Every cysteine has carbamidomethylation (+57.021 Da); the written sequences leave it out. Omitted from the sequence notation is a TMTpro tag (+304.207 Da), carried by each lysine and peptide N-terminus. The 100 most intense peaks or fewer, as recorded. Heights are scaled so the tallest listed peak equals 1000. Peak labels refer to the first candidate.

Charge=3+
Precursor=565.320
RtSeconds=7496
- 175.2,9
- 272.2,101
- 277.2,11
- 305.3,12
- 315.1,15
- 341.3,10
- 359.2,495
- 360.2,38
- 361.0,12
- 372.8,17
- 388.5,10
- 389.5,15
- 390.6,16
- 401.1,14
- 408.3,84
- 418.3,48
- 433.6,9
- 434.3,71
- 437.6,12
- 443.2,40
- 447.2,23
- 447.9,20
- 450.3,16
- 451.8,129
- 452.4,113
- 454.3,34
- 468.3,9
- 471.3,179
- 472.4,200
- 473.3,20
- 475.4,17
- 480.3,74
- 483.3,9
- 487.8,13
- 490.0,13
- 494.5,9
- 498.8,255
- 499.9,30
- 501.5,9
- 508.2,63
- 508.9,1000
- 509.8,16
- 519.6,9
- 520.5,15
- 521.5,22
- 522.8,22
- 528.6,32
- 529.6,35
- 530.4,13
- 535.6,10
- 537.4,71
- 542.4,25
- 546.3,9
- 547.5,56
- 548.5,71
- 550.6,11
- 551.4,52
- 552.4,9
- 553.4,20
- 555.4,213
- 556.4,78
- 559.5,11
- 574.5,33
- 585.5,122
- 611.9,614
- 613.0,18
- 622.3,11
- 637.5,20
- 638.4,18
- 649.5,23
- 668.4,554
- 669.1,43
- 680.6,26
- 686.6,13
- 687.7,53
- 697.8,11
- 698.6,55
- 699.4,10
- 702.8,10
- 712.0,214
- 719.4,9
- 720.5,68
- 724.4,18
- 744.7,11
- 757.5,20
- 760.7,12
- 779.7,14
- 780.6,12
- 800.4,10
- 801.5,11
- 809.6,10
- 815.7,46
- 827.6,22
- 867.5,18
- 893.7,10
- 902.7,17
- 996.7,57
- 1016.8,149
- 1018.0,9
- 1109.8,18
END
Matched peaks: 272.2 (y2); 359.2 (y3); 472.4 (y4); 585.5 (y5); 698.6 (y6); 827.6 (y7); 649.5 (b4); 720.5 (b5); 434.3 (b6++); 498.8 (b7++); 555.4 (b8++); 611.9 (b9++); 668.4 (b10++); 712.0 (b11++); 454.3 (y4-H2O); 360.2 (y3 M+1); 473.3 (y4 M+1); 699.4 (y6 M+1)
Putative peptide: ASGQ(+0.98)AFELILSPR
Chance of being right: 0.90
Formula: C70[13C]7H125N17[15N]2O23
Backbone bonds with an ion: 8 of 12
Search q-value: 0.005
Measured neutral mass: 1692.938 Da
Residues the ladder does not order: A1-Q4, P12-R13

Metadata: Biological source: Homo sapiens. Recorded for this sample: strain: HEK293T; material: cell lysate, soluble fraction after heating; treatment: thermal gradient 42-62 °C (PISA). Peptides were generated by digestion with trypsin. Setup: Orbitrap Eclipse, CID. Fragment m/z values are accurate only to about 0.5.